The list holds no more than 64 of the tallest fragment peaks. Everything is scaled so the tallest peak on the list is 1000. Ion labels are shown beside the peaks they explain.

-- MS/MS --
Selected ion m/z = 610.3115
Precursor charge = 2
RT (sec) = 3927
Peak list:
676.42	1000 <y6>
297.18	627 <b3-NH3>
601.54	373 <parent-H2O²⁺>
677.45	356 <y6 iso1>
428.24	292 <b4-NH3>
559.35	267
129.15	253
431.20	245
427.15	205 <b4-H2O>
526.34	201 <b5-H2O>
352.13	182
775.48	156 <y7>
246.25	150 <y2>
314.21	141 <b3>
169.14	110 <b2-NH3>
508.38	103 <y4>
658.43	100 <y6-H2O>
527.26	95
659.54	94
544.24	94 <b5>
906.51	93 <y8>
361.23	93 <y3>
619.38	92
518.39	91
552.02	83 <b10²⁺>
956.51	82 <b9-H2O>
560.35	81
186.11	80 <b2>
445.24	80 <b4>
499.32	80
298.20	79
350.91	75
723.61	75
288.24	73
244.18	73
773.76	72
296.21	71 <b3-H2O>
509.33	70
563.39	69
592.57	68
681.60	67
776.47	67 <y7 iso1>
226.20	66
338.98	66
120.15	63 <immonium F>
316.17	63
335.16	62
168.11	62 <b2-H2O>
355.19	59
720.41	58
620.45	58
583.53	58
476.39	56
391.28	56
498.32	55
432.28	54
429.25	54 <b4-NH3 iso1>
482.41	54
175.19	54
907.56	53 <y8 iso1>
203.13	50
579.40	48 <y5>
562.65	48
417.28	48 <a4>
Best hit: QGQMVPAFDKV
Assignment confidence: 0.99
Modifications: none
Monoisotopic mass: 1218.6067 Da
Error: +1.4 ppm
Explained intensity: 61%
Measured neutral mass: 1218.608 Da
Peptide ends: one end was not made by the enzyme
Residues the ladder does not order: Q1-G2

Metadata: For digestion, trypsin was used. For these measurements the instrument was Orbitrap Fusion and fragmentation was done by HCD. Fragment m/z values are accurate only to about 0.5.